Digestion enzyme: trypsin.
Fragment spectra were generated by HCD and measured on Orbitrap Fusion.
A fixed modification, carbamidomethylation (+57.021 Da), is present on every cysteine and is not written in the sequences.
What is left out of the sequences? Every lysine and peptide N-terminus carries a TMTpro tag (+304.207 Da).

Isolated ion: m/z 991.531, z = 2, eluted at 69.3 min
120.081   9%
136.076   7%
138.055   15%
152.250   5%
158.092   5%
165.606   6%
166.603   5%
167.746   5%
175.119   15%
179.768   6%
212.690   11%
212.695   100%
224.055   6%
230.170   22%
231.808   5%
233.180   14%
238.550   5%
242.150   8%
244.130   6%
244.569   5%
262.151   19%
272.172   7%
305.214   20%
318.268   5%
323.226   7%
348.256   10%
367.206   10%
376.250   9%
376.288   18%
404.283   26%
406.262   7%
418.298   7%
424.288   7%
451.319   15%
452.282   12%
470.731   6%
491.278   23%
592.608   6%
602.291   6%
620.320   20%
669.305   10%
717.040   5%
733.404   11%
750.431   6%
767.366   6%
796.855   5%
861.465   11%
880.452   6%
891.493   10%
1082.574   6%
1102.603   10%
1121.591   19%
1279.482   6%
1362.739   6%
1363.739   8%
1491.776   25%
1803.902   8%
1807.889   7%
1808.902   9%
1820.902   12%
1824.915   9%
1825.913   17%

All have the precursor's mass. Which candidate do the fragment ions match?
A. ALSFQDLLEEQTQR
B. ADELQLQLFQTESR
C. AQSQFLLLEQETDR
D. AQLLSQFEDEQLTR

(B)
A count of matched b and y ions gives 2 for A, 12 for B, 2 for C and 2 for D.

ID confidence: near certain
What each peak is:
175.119  y1
262.151  y2
767.366  y6
880.452  y7
1121.591  y9
1491.776  y12
376.250  b1
491.278  b2
620.320  b3
733.404  b4
861.465  b5
1102.603  b7
158.092  y1-NH3
602.291  y5-H2O
348.256  a1
120.081  immonium F
305.214  tag ion